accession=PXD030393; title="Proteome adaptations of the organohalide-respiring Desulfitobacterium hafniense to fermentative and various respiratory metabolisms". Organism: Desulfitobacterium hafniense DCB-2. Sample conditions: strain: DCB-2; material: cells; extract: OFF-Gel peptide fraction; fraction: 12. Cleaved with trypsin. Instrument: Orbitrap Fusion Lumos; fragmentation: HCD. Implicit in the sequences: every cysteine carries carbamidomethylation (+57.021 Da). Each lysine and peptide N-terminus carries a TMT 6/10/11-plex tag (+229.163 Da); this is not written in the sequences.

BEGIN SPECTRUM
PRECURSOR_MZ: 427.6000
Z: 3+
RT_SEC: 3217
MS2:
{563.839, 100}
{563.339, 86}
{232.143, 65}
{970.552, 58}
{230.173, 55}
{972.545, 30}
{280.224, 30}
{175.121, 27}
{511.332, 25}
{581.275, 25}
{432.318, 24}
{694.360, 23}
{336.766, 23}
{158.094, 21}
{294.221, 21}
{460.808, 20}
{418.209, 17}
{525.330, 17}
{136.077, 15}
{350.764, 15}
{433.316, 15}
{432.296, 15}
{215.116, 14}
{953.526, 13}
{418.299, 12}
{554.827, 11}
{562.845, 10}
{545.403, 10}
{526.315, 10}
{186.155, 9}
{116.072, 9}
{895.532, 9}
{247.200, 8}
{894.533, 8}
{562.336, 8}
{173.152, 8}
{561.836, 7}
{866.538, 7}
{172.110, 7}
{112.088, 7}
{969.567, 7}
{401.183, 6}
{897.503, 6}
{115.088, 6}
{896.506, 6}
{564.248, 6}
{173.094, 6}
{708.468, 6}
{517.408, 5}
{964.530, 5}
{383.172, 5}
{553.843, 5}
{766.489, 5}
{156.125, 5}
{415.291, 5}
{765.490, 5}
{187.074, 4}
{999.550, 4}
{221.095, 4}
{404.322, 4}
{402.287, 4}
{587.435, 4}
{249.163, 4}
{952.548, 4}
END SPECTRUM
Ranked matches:
1. KIYGEGR [99%]
Modified residues: only the fixed ones
Calculated monoisotopic mass: 1279.7654 Da
Intensity explained: 37%
Cleavages seen: 6 of 6
Precursor neutral mass: 1279.778 Da
Stretches of unproven order: none
Fragment annotation: 232.143 is y2 | 230.173 is cleaved tag | 175.121 is y1 | 581.275 is y5 | 694.360 is y6 | 158.094 is y1-NH3 | 294.221 is b1 2+ | 460.808 is b4 2+ | 418.209 is y4 | 525.330 is b5 2+ | 136.077 is Y immonium | 350.764 is b2 2+ | 432.296 is b3 2+ | 215.116 is y2-NH3 | 112.088 is R-NH3 immonium | 401.183 is y4-NH3 | 564.248 is y5-NH3 | 553.843 is b6 2+ | 587.435 is b1